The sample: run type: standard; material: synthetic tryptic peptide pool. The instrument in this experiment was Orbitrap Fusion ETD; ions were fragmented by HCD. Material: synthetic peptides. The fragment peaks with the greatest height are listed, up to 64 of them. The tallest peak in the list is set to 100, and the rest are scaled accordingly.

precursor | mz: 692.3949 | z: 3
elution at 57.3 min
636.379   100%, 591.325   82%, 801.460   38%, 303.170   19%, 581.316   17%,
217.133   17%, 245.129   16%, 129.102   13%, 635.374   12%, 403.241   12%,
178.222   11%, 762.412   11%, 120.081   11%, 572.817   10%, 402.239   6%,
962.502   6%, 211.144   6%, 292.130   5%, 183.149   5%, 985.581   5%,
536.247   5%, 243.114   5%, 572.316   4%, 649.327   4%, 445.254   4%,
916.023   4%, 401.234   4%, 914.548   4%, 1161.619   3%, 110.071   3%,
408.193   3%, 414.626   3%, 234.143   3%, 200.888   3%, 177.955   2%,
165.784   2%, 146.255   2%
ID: PFYQLLAEKALPLPPHLQ
Confidence: high, 99%
Chemical formula: C101H155N23O24
Theoretical neutral mass: 2074.1615 Da
Matched intensity: 56%
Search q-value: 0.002
Observed mass: 2074.163 Da
Fragment matches:
636.379   100% ?, 591.325   82% y5+, 801.460   38% y7+, 303.170   19% ?, 581.316   17% b10++,
217.133   17% a2+, 245.129   16% b2+, 129.102   13% ?, 635.374   12% ?, 403.241   12% ?,
178.222   11% ?, 762.412   11% b6+, 120.081   11% F immonium, 572.817   10% ?, 402.239   6% ?,
962.502   6% b8+, 211.144   6% int LP, 292.130   5% int YQ, 183.149   5% int LP-CO, 985.581   5% y9+,
536.247   5% b4+, 243.114   5% ?, 572.316   4% b10-H2O++, 649.327   4% b5+, 445.254   4% int LPPH,
916.023   4% y16++, 401.234   4% y7++, 914.548   4% y8+, 1161.619   3% b10+, 110.071   3% H immonium,
408.193   3% b3+, 414.626   3% ?, 234.143   3% ?, 200.888   3% ?, 177.955   2% ?,
165.784   2% ?, 146.255   2% ?